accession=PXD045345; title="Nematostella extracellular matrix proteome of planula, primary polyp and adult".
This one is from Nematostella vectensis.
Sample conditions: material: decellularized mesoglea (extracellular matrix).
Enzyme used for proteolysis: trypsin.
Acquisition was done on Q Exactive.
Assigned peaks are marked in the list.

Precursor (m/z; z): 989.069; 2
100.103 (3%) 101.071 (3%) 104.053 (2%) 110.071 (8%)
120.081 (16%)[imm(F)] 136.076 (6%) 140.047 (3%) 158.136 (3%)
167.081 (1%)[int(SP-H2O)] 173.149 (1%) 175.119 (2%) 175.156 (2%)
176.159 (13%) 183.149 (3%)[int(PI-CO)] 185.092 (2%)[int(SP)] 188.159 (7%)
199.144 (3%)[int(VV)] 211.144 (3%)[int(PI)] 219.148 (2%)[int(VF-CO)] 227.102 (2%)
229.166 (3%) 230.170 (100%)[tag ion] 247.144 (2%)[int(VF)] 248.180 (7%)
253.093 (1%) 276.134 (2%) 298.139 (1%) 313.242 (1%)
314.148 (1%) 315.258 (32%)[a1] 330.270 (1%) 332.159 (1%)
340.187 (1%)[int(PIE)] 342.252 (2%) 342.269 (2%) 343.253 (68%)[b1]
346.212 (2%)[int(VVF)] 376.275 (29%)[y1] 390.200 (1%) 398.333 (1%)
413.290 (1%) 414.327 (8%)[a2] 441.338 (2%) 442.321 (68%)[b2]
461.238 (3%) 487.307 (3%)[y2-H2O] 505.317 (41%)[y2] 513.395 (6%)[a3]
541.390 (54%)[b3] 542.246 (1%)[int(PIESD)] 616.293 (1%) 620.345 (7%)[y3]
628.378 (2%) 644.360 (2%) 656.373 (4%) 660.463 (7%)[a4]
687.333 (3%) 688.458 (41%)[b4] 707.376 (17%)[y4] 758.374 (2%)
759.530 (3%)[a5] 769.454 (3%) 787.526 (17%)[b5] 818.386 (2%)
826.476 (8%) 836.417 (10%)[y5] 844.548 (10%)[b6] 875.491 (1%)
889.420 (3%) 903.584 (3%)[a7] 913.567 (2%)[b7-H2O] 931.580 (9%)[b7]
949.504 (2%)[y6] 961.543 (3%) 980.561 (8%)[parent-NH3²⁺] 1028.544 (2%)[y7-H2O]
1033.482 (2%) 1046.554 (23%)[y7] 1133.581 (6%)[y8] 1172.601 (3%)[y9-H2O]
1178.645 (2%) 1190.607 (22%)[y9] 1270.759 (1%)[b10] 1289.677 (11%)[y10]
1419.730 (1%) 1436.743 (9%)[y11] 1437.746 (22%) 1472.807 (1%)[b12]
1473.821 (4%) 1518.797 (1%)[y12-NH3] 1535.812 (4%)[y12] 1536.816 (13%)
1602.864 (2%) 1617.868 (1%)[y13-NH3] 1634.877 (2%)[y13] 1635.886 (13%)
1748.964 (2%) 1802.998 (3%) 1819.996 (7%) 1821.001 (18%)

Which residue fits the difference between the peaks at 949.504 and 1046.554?
Taking the difference yields 97.050, in agreement with proline (P), residue mass 97.053.

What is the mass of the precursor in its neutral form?
First m/z − 1.00728, then × 2: 1976.123 Da.

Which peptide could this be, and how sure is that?
#1 (tmt)-IVVFVGSPIESDEK(tmt) (0.99)